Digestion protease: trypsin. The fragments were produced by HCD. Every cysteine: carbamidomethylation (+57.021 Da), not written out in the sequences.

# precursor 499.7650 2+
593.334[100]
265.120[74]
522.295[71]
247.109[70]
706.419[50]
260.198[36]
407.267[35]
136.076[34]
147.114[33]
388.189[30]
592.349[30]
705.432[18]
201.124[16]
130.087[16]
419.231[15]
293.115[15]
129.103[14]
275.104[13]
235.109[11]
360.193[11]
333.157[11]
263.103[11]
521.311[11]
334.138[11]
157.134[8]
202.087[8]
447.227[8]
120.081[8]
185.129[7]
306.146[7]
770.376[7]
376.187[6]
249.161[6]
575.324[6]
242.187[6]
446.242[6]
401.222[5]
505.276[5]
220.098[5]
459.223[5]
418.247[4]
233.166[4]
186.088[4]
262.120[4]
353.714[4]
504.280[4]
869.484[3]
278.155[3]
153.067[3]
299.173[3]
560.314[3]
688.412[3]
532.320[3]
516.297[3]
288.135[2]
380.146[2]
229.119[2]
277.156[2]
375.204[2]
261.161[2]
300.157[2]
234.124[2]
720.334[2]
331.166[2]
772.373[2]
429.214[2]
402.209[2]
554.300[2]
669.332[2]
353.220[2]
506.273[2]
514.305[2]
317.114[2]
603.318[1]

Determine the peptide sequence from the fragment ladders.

The precursor at m/z 499.7650 with charge 2+ has a neutral mass of 997.515 Da.

y ions, from the C-terminus, starting at water plus a proton (19.018):
y1 147.114: +128.096 = K
y2 260.198: +113.084 = L/I
y3 407.267: +147.069 = F
y4 522.295: +115.028 = maybe D
y5 593.334: +71.039 = A
y6 706.419: +113.085 = L/I
y7 869.484: +163.065 = Y
What is left from the last y ion to MH+: 129.04 = E

Combined: EYLA[115.028 Da]FLK. These steps give only the mass of each gap. Read L as L or I.

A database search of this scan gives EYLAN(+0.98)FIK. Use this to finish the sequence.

N(+0.98) accounts for the 115.028 gap (calc. 115.027).
The whole peptide comes to 997.512 Da, against 997.515 measured.

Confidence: 0.99
Ion assignments: 120.081 imm. F, 129.103 y1-H2O+, 130.087 y1-NH3+, 136.076 imm. Y, 147.114 y1+, 157.134 int LA-CO, 185.129 int LA, 233.166 int FI-CO, 235.109 int N(+0.98)F-CO, 242.187 y2-H2O+, 249.161 int YL-CO, 260.198 y2+, 261.161 int FI, 263.103 int N(+0.98)F, 265.120 a2+, 275.104 b2-H2O+, 277.156 int YL, 293.115 b2+, 300.157 int LAN(+0.98), 353.714 y6++, 376.187 int N(+0.98)FI, 388.189 b3-H2O+, 407.267 y3+, 447.227 int LAN(+0.98)F, 459.223 b4-H2O+, 522.295 y4+, 593.334 y5+, 706.419 y6+, 869.484 y7+